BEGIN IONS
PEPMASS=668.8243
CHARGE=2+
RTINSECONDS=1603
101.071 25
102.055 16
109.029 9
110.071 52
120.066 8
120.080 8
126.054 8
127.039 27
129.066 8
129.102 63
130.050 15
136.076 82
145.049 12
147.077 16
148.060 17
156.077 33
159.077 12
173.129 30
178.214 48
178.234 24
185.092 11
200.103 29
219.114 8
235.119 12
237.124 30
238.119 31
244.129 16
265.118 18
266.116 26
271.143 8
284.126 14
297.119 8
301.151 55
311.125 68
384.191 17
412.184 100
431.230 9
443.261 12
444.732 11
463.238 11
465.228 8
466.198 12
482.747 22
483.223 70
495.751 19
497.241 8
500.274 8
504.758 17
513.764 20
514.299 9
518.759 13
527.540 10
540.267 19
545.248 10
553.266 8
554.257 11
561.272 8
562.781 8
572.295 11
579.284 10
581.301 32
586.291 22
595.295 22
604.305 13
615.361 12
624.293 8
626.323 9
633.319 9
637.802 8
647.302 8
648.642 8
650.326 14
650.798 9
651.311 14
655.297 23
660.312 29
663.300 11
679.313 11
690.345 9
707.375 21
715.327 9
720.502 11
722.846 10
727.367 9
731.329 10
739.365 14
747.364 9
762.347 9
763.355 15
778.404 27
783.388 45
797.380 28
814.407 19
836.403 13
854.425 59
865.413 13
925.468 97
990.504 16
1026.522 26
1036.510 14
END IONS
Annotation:
101.071	imm. Q
102.055	imm. E
130.050	y1-H2O
136.076	imm. Y
148.060	y1
185.092	a2
200.103	AQ internal
237.124	TY-CO internal
244.129	KD internal
265.118	TY internal
266.116	b3-H2O
284.126	b3
301.151	TAQ internal
311.125	y2
412.184	b4
443.261	AKDK internal
463.238	b9²⁺
466.198	b5-NH3
483.223	b5
504.758	b10-H2O²⁺
513.764	b10²⁺
540.267	y4
554.257	b6
562.781	y10²⁺
586.291	b11-H2O²⁺
595.295	b11²⁺
604.305	y11-H2O²⁺
655.297	y5
660.312	prec-NH3²⁺
783.388	y6
797.380	b8
854.425	y7
925.468	b9
1026.522	b10
Proposed sequence: [-17.0265]-QTAQAAKDKTYE (secure, 99%)
Modifications: cyclisation to pyroglutamate on the N-terminus; Chemical formula: C57H89N15O22; Mass error: +2.5 ppm; Order taken from the database: Q1-T2

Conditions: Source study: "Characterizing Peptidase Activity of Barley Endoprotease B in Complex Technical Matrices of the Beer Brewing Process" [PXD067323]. Organisms in this study: Hordeum vulgare subsp. vulgare and Komagataella phaffii. Protease: none. Acquired on Orbitrap Fusion Lumos with HCD.